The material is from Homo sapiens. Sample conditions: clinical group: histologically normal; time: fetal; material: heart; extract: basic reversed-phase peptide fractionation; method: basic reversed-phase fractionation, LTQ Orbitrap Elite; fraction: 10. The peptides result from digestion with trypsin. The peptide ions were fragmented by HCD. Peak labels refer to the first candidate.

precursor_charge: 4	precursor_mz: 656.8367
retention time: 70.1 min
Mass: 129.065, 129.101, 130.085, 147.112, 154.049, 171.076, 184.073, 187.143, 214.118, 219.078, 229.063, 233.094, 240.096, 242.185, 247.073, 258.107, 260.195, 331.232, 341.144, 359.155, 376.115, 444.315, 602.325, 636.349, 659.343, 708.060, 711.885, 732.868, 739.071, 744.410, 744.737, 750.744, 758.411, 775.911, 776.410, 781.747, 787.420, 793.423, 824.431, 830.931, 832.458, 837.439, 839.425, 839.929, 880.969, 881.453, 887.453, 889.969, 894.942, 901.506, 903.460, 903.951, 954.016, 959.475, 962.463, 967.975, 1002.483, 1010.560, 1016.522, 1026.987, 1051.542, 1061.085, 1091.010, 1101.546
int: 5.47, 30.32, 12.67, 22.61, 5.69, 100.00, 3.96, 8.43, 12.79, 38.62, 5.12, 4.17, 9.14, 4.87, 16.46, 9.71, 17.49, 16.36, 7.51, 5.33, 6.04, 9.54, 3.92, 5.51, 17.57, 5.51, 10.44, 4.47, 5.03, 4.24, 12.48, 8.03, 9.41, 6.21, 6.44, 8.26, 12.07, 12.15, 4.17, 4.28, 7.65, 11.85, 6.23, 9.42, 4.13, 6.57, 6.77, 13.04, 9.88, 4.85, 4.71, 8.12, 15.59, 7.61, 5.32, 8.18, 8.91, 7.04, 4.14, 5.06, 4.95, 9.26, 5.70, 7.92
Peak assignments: 147.112 y1+ +K | 260.195 y2+ +L | 331.232 y3+ +A | 444.315 y4+ +I | 1016.522 y9+ | 711.885 y12++ +HRL | 775.911 y13++ +Q | 832.458 y14++ +L | 889.969 y15++ +D | 954.016 y16++ +K | 636.349 y16+++ | 1010.560 y17++ +I | 1061.085 y18++ +T | 793.423 y20+++ +EQ | 247.073 b2+ +N[+0.9840]M | 376.115 b3+ +E | 962.463 b16++ | 1026.987 b17++ +E | 1091.010 b18++ +Q | 129.101 y1-H2O+ | 130.085 y1-NH3+ | 242.185 y2-H2O+ | 880.969 y15-H2O++ | 881.453 y15-NH3++ | 229.063 b2-H2O+ | 219.078 a2+ | 341.144 int EQT-H2O | 359.155 int EQT | 776.410 y13++ isotope
First choice: N[+0.9840]MEQTIKDLQHRLDEAEQIALK (98%)
Mods: deamidation on N1
Molecular formula: C111H186N32O39S
Theoretical neutral mass: 2623.3276 Da
Precursor error: -3.8 ppm
Matched intensity: 47%
Measured neutral mass: 2623.318 Da